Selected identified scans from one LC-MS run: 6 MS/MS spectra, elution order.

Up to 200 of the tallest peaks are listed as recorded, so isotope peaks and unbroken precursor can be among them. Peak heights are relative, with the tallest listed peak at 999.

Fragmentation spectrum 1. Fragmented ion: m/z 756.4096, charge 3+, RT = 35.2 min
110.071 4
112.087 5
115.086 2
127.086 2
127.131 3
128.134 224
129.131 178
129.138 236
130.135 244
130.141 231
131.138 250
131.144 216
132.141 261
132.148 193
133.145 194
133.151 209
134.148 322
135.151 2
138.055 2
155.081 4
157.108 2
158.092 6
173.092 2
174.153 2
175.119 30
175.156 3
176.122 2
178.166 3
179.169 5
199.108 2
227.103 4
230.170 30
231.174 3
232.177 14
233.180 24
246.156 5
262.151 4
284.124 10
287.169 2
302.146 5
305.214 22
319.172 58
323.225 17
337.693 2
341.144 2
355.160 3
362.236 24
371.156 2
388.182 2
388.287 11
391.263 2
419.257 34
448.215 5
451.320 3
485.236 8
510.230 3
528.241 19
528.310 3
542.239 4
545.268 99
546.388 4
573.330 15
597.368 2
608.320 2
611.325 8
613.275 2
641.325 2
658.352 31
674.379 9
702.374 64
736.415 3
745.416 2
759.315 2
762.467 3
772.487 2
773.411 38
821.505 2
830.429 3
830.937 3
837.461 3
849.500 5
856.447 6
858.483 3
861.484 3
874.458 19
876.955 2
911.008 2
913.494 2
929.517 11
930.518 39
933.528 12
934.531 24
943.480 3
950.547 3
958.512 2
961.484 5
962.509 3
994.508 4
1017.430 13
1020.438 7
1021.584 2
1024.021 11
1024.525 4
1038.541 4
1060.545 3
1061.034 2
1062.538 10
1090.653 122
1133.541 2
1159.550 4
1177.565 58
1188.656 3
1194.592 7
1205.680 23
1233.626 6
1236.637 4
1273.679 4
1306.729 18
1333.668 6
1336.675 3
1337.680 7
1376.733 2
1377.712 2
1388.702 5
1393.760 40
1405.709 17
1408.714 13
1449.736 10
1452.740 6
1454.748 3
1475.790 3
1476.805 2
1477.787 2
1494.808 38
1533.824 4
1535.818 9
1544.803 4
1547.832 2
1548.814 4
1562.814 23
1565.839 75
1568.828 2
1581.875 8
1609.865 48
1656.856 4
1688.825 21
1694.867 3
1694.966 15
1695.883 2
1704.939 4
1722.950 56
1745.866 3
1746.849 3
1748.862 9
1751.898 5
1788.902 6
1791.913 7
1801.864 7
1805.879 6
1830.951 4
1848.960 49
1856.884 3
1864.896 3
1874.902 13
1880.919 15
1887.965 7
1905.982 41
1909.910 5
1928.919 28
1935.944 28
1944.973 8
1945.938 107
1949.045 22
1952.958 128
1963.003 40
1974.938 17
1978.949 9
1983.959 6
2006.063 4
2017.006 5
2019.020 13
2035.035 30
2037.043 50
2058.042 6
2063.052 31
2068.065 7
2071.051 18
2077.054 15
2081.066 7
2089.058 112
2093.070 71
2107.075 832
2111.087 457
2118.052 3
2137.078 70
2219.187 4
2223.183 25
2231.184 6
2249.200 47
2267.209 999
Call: (+304.21)-GGPGEATSTDK(+304.21)LPEGSR
Estimated confidence: near certain
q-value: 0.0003
Order not shown by the fragments: none
Matched peaks:
112.09	R-NH3 immonium
127.13	reporter
128.13	reporter
129.13	reporter
129.14	reporter
130.14	reporter
130.14	reporter
131.14	reporter
131.14	reporter
132.14	reporter
132.15	reporter
133.15	reporter
133.15	reporter
134.15	reporter
135.15	reporter
157.11	y1-H2O
158.09	y1-NH3
175.12	y1
176.12	y1+i
262.15	y2
284.12	int PGE
302.15	y3-NH3
305.21	intact tag
319.17	y3
341.14	int GPGE
355.16	int PGEA
362.24	b1
371.16	int PEGS
391.26	a2
419.26	b2
448.22	y4
528.24	y5-NH3
545.27	y5
573.33	b4
641.33	y6-NH3
658.35	y6
674.38	a5
702.37	b5
736.42	int STDK(+304.21)
745.42	a6
762.47	int TDK(+304.21)L
772.49	int K(+304.21)LPE
773.41	b6
856.45	b7-H2O
874.46	b7
943.48	b8-H2O
961.48	b8
1038.54	b16-NH3^2
1062.54	b9
1090.65	y7
1159.55	b10-H2O
1177.57	b10
1188.66	y8-NH3
1205.68	y8
1306.73	y9
1376.73	y10-NH3
1393.76	y10
1477.79	y11-NH3
1494.81	y11
1547.83	y12-H2O
1548.81	y12-NH3
1565.84	y12
1581.88	a11
1609.87	b11
1694.97	a12
1704.94	b12-H2O
1722.95	b12
1751.90	y14
1830.95	y15-H2O
1848.96	y15
1887.97	y16-H2O
1905.98	y16
1949.05	b14
2006.06	b15
2267.21	p

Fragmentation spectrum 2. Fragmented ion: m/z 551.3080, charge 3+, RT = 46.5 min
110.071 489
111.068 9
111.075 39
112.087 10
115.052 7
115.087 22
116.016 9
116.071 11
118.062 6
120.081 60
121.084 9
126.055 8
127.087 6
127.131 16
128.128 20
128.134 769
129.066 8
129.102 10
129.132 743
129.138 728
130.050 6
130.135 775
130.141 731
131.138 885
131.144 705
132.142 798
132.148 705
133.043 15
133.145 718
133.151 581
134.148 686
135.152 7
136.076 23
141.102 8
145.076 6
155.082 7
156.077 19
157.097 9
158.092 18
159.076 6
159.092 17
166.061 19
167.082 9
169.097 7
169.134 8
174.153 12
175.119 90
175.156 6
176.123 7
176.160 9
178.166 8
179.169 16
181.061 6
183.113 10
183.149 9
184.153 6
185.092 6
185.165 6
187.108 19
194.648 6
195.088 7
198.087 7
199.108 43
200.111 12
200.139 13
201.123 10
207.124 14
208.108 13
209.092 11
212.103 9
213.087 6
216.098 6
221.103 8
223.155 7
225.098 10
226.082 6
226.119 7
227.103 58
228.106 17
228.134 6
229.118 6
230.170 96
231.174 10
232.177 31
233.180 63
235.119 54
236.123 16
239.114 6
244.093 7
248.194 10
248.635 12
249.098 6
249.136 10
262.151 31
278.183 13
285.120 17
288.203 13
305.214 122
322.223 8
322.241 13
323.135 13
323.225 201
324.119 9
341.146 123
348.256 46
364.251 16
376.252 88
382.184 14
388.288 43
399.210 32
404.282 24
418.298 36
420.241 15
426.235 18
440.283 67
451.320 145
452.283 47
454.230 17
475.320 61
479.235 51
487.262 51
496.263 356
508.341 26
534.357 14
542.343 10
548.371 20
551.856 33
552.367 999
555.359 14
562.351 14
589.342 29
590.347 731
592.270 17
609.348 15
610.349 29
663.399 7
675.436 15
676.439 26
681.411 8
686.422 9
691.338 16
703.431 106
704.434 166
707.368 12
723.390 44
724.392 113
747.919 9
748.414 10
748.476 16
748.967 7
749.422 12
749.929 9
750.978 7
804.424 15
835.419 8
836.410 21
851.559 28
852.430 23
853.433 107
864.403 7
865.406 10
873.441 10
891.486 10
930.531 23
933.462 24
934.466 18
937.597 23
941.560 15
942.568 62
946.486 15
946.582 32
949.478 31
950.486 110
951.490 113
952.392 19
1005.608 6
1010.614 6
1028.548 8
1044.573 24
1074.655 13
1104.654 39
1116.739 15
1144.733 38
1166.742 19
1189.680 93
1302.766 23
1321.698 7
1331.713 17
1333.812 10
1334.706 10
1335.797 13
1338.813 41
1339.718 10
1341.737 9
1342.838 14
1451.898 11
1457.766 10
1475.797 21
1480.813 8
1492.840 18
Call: (+304.21)-AVDIPENIPHSR
Estimated confidence: near certain
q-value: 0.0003
Order not shown by the fragments: none
Matched peaks:
110.07	H immonium
111.08	H immonium+i
112.09	R-NH3 immonium
127.13	reporter
128.13	reporter
128.13	reporter
129.13	reporter
129.14	reporter
130.14	reporter
130.14	reporter
131.14	reporter
131.14	reporter
132.14	reporter
132.15	reporter
133.15	reporter
133.15	reporter
134.15	reporter
135.15	reporter
158.09	y1-NH3
175.12	y1
176.12	y1+i
199.11	int PE-CO
200.11	int PE-CO+i
200.14	int NI-CO
201.12	int DI-CO
207.12	int PH-CO
209.09	int PE-H2O
216.10	int EN-CO
225.10	int HS
226.08	int EN-H2O
227.10	int PE
228.11	int PE+i
228.13	int NI
229.12	int DI
235.12	int PH
236.12	int PH+i
244.09	int EN
248.64	y4^2
262.15	y2
305.21	intact tag
323.14	int PEN-H2O
341.15	int PEN
348.26	a1
376.25	b1
382.18	y3-NH3
399.21	y3
454.23	int IPEN
475.32	b2
479.24	y4-NH3
496.26	y4
562.35	a3
590.35	b3
609.35	y5
675.44	a4
703.43	b4
723.39	y6
852.43	y7
949.48	y8

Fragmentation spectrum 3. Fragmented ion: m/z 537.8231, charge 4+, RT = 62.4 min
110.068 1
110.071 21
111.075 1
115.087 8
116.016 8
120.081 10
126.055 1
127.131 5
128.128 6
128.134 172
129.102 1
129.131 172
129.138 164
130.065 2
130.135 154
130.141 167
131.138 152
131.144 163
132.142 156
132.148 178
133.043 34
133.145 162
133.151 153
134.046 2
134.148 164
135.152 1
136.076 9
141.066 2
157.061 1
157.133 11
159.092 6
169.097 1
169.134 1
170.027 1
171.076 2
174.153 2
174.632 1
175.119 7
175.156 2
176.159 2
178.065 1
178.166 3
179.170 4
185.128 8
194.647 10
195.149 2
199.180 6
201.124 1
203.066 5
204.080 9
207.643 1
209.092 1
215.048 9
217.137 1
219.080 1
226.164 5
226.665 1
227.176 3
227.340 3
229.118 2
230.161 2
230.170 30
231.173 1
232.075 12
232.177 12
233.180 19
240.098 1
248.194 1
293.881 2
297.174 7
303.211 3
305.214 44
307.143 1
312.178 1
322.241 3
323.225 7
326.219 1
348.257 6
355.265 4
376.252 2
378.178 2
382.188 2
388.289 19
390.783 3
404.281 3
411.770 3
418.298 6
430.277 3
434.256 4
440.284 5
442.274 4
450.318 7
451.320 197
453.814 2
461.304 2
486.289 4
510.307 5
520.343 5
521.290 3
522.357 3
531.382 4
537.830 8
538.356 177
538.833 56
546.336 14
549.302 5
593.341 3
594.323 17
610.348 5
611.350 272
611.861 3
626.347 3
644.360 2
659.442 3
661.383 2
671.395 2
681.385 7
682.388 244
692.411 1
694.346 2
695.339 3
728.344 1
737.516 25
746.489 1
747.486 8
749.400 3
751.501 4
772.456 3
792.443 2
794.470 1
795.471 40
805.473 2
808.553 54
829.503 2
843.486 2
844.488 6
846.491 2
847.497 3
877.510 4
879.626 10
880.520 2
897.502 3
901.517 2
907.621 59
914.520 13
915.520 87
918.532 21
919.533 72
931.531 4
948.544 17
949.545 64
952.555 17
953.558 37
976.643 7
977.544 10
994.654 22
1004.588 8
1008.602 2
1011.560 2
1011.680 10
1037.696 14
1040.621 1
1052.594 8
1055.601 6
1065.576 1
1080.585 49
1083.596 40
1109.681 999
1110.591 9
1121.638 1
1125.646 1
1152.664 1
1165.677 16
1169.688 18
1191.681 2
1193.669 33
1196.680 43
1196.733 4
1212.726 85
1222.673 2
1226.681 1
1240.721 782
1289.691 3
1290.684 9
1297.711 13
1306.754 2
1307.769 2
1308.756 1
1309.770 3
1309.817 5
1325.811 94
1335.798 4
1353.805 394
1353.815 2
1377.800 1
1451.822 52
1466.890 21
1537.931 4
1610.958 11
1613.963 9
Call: (+304.21)-K(+304.21)AVSDMLIAC(+57.02)K(+304.21)
Estimated confidence: near certain
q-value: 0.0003
Order not shown by the fragments: none
Matched peaks:
127.13	reporter
128.13	reporter
128.13	reporter
129.13	reporter
129.14	reporter
130.14	reporter
130.14	reporter
131.14	reporter
131.14	reporter
132.14	reporter
132.15	reporter
133.04	C(cam) immonium
133.15	reporter
133.15	reporter
134.05	C(cam) immonium+i
134.15	reporter
135.15	reporter
157.13	int IA-CO
185.13	int IA
199.18	int LI-CO
203.07	int SD
204.08	int AC(+57.02)-CO
226.16	y1^2
226.67	y1^2+i
227.18	int LI
232.08	int AC(+57.02)
305.21	intact tag
451.32	y1
546.34	b5-H2O^2
593.34	y2-H2O
594.32	y2-NH3
611.35	y2
611.86	b6-H2O^2
682.39	y3
737.52	b1
795.47	y4
808.55	b2
879.63	a3
907.62	b3
976.64	b4-H2O
994.65	b4
1109.68	b5
1212.73	a6
1240.72	b6
1325.81	a7
1335.80	b7-H2O
1353.81	b7
1466.89	b8
1537.93	b9

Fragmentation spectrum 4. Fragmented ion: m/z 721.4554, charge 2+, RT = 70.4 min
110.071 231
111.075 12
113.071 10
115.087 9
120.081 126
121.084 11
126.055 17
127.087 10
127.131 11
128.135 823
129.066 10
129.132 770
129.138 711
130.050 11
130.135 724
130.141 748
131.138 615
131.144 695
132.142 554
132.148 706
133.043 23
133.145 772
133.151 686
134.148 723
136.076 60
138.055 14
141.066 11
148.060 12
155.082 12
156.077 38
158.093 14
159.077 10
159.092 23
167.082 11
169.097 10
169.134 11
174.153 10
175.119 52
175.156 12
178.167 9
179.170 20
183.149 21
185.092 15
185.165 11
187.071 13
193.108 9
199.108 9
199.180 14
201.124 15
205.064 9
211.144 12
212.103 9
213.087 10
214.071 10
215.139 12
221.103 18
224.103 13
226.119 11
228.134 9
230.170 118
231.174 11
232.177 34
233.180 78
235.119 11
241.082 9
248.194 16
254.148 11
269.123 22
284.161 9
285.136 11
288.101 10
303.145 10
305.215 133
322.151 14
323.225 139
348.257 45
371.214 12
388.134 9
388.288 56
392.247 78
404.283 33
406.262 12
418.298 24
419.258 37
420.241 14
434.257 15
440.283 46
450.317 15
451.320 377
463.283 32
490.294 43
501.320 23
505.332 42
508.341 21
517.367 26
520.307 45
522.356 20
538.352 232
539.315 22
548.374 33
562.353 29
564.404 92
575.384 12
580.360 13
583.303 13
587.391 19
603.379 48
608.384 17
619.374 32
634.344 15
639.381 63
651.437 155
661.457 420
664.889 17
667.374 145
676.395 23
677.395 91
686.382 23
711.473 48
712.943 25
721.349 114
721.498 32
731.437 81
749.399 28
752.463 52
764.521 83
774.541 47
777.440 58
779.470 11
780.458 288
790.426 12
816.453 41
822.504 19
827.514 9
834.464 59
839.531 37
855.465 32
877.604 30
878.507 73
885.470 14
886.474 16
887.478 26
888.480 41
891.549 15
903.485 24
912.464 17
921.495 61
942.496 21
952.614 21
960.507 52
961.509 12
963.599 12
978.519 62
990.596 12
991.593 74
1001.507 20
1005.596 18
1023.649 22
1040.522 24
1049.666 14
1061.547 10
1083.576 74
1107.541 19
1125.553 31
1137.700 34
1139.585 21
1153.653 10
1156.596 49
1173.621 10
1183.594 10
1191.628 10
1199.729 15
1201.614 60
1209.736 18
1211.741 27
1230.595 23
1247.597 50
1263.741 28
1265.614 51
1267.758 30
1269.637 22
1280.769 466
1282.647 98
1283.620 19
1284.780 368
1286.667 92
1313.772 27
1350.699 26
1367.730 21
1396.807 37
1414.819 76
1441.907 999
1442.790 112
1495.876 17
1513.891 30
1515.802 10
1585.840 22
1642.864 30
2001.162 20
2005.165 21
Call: (+304.21)-NALQFIK(+304.21)
Estimated confidence: very likely
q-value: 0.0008
Order not shown by the fragments: none
Matched peaks:
120.08	F immonium
121.08	F immonium+i
127.13	reporter
128.14	reporter
129.13	reporter
129.14	reporter
130.14	reporter
130.14	reporter
131.14	reporter
131.14	reporter
132.14	reporter
132.15	reporter
133.15	reporter
133.15	reporter
134.15	reporter
305.22	intact tag
419.26	b1
451.32	y1
490.29	b2
564.40	y2
575.38	a3
603.38	b3
711.47	y3
712.94	p-NH3^2
731.44	b4
822.50	y4-NH3
839.53	y4
878.51	b5
952.61	y5
963.60	a6
991.59	b6
1023.65	y6
1441.91	p
Further peaks fit a co-eluting peptide: (+304.21)-SAGFIPIK(+304.21), 2+, precursor 720.96. Ions: b2 463.28, b3 520.31, y3 661.46, b4 667.37, y4 774.54, b5 780.46, b7 990.60, y7 1049.67

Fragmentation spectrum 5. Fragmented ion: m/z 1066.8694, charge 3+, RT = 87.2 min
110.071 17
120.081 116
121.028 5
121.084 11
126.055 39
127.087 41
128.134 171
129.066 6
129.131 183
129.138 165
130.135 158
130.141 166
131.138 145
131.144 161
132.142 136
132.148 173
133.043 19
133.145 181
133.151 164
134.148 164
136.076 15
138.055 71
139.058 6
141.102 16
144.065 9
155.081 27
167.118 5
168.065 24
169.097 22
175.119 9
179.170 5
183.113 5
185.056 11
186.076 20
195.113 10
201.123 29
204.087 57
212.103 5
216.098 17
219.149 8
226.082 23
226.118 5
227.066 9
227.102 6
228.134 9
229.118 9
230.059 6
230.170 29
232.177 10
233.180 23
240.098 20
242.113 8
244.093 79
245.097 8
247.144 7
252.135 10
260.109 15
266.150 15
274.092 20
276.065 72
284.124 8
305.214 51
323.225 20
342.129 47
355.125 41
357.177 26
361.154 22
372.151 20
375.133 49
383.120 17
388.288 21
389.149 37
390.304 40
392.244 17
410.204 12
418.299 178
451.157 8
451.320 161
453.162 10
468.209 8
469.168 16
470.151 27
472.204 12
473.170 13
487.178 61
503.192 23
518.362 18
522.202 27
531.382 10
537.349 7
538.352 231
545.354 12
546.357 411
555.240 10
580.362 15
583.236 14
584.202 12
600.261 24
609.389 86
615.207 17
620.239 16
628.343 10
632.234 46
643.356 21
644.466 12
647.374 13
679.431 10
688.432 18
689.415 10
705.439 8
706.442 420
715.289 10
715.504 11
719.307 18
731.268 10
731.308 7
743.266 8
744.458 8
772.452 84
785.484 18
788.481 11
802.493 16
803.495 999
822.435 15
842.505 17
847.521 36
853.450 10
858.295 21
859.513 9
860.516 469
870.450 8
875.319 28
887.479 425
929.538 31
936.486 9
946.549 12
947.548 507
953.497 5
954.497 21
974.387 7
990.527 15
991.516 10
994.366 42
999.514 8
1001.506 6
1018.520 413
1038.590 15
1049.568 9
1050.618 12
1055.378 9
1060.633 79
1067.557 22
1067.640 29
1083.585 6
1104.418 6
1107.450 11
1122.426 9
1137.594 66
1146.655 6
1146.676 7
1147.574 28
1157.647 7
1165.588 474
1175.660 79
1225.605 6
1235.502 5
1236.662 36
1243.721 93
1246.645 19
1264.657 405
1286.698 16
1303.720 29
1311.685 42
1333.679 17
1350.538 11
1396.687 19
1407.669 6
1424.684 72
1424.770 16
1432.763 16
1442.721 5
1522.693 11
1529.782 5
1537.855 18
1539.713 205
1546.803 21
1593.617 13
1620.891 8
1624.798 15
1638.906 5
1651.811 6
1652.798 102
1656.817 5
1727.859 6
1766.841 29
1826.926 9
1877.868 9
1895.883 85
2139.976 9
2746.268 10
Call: (+304.21)-IQPEDMFVC(+57.02)DINEQDISGPPASK(+304.21)
Estimated confidence: near certain
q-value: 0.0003
Order not shown by the fragments: P3-E4
Matched peaks:
120.08	F immonium
121.08	F immonium+i
127.09	int GP-CO
128.13	reporter
129.13	reporter
129.14	reporter
130.14	reporter
130.14	reporter
131.14	reporter
131.14	reporter
132.14	reporter
132.15	reporter
133.04	C(cam) immonium
133.15	reporter
133.15	reporter
134.15	reporter
141.10	int PA-CO
155.08	int GP
167.12	int PP-CO
169.10	int PA
183.11	int IS-H2O
195.11	int PP
201.12	int IS
216.10	int NE-CO
219.15	int FV-CO
226.08	int NE-H2O
226.12	int QP
227.10	int PE
228.13	int IN
229.12	int DI
242.11	int SGP
244.09	int NE
245.10	int NE+i
247.14	int FV
252.14	int GPP
266.15	int PPA
276.07	int C(+57.02)D
305.21	intact tag
342.13	int PED
357.18	int INE
372.15	int NEQ
375.13	int VC(+57.02)D
389.15	int C(+57.02)DI
390.30	a1
418.30	b1
451.32	y1
472.20	int DINE
473.17	int PEDM
487.18	int NEQD
503.19	int C(+57.02)DIN
518.36	a2
522.20	int FVC(+57.02)D
538.35	y2
546.36	b2
609.39	y3
620.24	int PEDMF
643.36	y10-H2O^2
688.43	y4-H2O
689.42	y4-NH3
706.44	y4
719.31	int PEDMFV
744.46	a4
772.45	b4
785.48	y5-H2O
803.50	y5
842.51	y6-H2O
860.52	y6
870.45	b5-NH3
887.48	b5
929.54	y7-H2O
947.55	y7
990.53	a6
1018.52	b6
1060.63	y8
1137.59	a7
1147.57	b7-H2O
1157.65	y9-H2O
1165.59	b7
1175.66	y9
1236.66	a8
1246.65	b8-H2O
1264.66	b8
1286.70	y10-NH3
1303.72	y10
1396.69	a9
1407.67	b9-NH3
1424.68	b9
1432.76	y11
1522.69	b10-NH3
1529.78	y12-NH3
1539.71	b10
1546.80	y12
1624.80	a11
1652.80	b11
1766.84	b12
1877.87	b13-H2O
1895.88	b13

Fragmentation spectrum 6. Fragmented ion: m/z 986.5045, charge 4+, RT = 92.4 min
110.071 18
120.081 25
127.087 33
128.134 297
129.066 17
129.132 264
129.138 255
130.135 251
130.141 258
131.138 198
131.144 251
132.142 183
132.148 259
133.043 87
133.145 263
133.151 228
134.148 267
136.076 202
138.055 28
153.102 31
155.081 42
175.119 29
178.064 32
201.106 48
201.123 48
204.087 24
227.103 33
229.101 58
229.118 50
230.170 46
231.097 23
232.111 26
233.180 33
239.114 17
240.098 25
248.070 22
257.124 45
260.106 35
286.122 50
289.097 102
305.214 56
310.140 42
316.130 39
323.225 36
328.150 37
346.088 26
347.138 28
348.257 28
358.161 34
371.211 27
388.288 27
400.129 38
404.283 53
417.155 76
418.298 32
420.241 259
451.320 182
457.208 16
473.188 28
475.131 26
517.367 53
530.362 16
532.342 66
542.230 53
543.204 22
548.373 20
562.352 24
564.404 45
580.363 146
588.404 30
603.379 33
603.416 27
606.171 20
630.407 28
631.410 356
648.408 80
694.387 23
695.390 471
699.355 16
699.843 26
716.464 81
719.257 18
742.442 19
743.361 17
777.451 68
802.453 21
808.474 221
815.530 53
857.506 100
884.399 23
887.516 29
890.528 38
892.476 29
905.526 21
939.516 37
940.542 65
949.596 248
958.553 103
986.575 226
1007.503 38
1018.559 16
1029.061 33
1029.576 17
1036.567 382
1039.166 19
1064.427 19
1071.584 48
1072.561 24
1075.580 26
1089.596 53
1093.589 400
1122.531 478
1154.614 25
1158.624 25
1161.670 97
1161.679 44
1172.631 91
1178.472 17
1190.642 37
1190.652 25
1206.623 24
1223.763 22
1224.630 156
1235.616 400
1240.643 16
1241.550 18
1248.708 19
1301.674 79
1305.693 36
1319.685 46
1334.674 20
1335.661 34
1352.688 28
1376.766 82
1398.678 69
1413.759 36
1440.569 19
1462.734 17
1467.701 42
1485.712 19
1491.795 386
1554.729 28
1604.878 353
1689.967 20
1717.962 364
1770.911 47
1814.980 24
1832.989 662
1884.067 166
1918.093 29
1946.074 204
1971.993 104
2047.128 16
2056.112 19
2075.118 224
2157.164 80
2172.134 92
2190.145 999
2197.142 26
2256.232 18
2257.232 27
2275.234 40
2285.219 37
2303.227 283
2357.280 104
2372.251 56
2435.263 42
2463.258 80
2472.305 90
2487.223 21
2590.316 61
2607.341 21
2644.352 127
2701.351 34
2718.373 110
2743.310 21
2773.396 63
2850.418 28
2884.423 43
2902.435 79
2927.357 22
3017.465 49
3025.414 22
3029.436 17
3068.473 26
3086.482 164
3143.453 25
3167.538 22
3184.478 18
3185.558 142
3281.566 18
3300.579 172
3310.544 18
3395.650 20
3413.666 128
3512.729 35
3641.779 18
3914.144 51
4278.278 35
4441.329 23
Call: (+304.21)-DPK(+304.21)PDSQDLLDLEDIC(+57.02)QQMGPMIDEK(+304.21)
Estimated confidence: near certain
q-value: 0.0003
Order not shown by the fragments: P2-K3, P4-D5
Matched peaks:
127.09	int GP-CO
128.13	reporter
129.13	reporter
129.14	reporter
130.14	reporter
130.14	reporter
131.14	reporter
131.14	reporter
132.14	reporter
132.15	reporter
133.04	C(cam) immonium
133.15	reporter
133.15	reporter
134.15	reporter
155.08	int GP
201.11	int PM-CO
201.12	int DL-CO
229.10	int PM
229.12	int DL
232.11	int QM-CO
257.12	int QQ
260.11	int QM
286.12	int MGP
289.10	int C(+57.02)Q
305.21	intact tag
358.16	int DLE
417.16	int C(+57.02)QQ
420.24	b1
451.32	y1
457.21	int PMID
473.19	int DLED
530.36	int PK(+304.21)
543.20	int PDSQD
562.35	y2-H2O
580.36	y2
695.39	y3
742.44	int PK(+304.21)PD
808.47	y4
939.52	y5
949.60	b3
1018.56	y6-H2O
1029.06	b13-H2O^2
1036.57	y6
1075.58	y7-H2O
1093.59	y7
1161.68	b5
1206.62	y8-H2O
1224.63	y8
1248.71	b6
1334.67	y9-H2O
1335.66	y9-NH3
1352.69	y9
1376.77	b7
1462.73	y10-H2O
1491.80	b8
1604.88	b9
1689.97	a10
1717.96	b10
1814.98	b11-H2O
1832.99	b11
1946.07	b12
1971.99	p^2
2047.13	a13
2075.12	b13
2172.13	b14-H2O
2190.15	b14
2275.23	a15
2285.22	b15-H2O
2303.23	b15
2435.26	a16
2463.26	b16
2701.35	b18-H2O
2850.42	b19

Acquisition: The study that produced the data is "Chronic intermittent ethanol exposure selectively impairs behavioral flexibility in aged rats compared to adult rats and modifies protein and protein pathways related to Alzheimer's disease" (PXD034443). Organism: Rattus norvegicus. Sample details: material: hippocampus; time: aged (70 weeks old at start); tmt mix: ethanol gavage and water gavage rats; fraction: 18. Enzyme: trypsin. The spectra were recorded on Q Exactive HF.